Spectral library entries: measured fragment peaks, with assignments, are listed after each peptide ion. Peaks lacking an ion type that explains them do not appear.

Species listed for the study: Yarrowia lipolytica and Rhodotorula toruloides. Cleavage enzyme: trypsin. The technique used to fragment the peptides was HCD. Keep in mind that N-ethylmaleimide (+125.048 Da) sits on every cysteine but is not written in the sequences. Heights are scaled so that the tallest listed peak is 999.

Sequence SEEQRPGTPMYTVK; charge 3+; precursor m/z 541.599
703.858, 999 y12++
189.086, 327 a2+
217.081, 239 b2+
639.336, 219 y11++
738.384, 166 y6+
694.851, 143 y12-H2O++
369.696, 131 y6++
768.378, 120 y13++
759.373, 77 y13-H2O++
575.306, 67 y10++
147.112, 54 y1+
535.596, 47 precursor-H2O+++
885.408, 43 b8+
993.504, 42 y9+
443.205, 42 b8++
641.333, 39 y5+
510.292, 37 y4+
630.823, 36 y11-NH3++
136.075, 35 imm. Y
246.181, 32 y2+
129.101, 29 y1-H2O+
130.085, 27 y1-NH3+
414.208, 27 internal EQR
347.229, 25 y3+
497.254, 24 y9++
199.071, 18 b2-H2O+
346.127, 15 b3+
315.646, 15 b5++
867.400, 15 b8-H2O+
896.454, 14 y8+
265.119, 11 internal YT
229.100, 11 internal PM
839.436, 10 y7+
201.105, 10 internal PM-CO
Confidence: 0.99